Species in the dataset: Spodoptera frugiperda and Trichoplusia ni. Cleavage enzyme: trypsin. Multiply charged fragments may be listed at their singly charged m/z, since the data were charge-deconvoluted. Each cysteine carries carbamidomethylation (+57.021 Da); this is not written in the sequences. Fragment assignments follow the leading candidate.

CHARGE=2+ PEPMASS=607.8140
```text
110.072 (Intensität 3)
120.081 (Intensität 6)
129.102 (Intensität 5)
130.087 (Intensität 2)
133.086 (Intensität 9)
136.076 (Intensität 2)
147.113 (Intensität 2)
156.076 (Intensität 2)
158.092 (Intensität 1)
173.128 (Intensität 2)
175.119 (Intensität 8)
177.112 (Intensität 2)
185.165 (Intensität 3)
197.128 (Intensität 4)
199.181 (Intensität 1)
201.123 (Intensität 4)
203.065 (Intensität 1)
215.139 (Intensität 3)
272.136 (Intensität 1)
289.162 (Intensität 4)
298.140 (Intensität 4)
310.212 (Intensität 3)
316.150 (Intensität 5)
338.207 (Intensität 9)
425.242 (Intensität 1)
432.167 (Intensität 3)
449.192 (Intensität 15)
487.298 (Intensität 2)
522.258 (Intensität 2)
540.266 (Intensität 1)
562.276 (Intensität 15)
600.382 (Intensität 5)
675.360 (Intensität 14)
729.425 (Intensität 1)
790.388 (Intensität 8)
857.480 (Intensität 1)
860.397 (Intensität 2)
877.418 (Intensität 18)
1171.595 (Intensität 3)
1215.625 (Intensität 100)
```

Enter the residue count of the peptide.
Number of residues: 10.

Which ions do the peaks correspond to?
158.092  y1-NH3
175.119  y1
197.128  a2
272.136  y2-NH3
289.162  y2
298.140  int ISD-H2O
310.212  a3
316.150  int ISD
338.207  b3
425.242  b4
432.167  y3-NH3
449.192  y3
522.258  b5-H2O
540.266  b5
562.276  y4
675.360  y5
790.388  y6
860.397  y7-NH3
877.418  y7

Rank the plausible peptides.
{"(pyro)-QIISDLLCNR": "99%"}

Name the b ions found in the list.
b3, b4 and b5.